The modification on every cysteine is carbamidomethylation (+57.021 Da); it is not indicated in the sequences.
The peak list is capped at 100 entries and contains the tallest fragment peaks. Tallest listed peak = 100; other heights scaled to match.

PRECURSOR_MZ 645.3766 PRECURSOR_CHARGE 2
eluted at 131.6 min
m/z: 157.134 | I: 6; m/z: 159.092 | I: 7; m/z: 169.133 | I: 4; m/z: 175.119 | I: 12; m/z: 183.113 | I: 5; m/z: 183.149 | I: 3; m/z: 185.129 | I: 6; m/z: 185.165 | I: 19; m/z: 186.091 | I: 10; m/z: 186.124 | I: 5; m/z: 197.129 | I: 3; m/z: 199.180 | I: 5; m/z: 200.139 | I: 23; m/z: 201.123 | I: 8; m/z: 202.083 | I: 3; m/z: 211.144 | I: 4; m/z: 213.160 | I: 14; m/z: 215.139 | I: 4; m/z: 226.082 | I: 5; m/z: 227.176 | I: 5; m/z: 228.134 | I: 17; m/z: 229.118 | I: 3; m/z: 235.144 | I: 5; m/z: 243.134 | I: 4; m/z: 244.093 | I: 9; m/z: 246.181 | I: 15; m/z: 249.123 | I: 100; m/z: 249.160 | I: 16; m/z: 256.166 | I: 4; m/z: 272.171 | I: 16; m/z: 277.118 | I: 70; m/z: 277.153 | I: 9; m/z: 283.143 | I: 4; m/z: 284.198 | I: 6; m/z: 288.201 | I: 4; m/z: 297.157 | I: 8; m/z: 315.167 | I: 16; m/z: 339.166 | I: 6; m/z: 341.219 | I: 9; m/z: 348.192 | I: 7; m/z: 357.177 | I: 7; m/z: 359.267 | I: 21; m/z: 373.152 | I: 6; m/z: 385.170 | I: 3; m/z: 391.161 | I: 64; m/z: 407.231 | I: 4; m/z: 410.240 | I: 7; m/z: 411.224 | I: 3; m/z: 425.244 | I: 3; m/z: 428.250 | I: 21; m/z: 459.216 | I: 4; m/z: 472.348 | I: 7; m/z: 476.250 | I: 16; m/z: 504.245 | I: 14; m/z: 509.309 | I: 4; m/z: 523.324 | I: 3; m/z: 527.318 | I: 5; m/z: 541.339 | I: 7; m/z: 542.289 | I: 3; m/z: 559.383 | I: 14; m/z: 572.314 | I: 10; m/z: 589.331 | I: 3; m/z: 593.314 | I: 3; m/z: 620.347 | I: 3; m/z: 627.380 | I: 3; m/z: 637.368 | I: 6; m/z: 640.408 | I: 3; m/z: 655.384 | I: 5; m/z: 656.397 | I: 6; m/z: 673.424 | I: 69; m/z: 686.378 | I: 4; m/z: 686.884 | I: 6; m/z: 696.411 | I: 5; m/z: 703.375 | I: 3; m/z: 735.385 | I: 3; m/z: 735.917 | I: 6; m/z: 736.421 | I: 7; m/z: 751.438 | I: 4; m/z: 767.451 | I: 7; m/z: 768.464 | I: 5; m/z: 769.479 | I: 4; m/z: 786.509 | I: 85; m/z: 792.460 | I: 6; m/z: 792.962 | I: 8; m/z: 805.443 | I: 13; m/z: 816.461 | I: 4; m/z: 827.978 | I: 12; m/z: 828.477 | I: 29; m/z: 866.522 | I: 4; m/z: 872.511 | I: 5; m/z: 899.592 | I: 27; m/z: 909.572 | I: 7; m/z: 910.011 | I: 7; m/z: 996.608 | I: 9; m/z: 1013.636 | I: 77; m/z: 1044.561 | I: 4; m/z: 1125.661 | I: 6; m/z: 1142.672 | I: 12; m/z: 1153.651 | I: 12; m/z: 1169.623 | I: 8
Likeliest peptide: FENLINSILVK
Probability correct: 0.99
Mods: none; Molecular formula: C60H100N14O17; Share of listed intensity explained: 64%; Cleavages seen: 9 of 10; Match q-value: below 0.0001; Protein's organism: Aquifex aeolicus
Peak identities:
183.11 internal SI-H2O
199.18 internal LI-CO
200.14 internal NL-CO
201.12 internal SI
202.08 internal NS
226.08 internal EN-H2O
227.18 internal LI
228.13 internal NL
244.09 internal EN
246.18 y2
249.12 a2
277.12 b2
297.16 internal INS-H2O
315.17 internal INS
339.17 internal ENL-H2O
341.22 internal NLI
357.18 internal ENL
359.27 y3
373.15 b3-H2O
391.16 b3
428.25 internal LINS
472.35 y4
476.25 a4
504.25 b4
559.38 y5
656.40 y6-NH3
673.42 y6
769.48 y7-NH3
786.51 y7
899.59 y8
996.61 y9-NH3
1013.64 y9
1125.66 y10-NH3
1142.67 y10
Likely also present: VIAALSGGVDSTVAAVLTHR, 3+, precursor 646.36. Ions: y1 175.12, b2 213.16, b3 284.20, y6 696.41, y7 767.45, b9 768.46, y8 866.52, y11 1169.62

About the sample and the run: Organism: Aquifex aeolicus. Sample conditions: strain: VF5; material: cells; medium: SME mineral medium with thiosulfate under H2/CO2; time: late exponential phase; extract: total protein extract (5% SDS), S-Trap digestion. The digesting enzyme was trypsin. The peptide ions were fragmented by HCD; the mass spectrometer was Q Exactive.